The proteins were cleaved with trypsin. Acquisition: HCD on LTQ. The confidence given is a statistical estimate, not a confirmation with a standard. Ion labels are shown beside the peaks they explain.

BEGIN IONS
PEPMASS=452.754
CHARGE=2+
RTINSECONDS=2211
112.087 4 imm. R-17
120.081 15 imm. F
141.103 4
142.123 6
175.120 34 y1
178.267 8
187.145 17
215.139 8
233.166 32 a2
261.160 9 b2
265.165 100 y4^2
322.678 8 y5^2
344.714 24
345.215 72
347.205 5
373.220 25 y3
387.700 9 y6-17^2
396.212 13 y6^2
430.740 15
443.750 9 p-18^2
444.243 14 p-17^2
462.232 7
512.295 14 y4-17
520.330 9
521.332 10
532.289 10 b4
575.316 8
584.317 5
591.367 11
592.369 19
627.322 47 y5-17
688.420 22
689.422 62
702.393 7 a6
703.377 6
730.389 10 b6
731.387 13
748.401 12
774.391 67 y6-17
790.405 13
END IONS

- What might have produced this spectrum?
  IFDRPTR (confidence 99%)

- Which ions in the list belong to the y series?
  y1, y3, y4, y5 and y6.

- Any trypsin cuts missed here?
  No, none.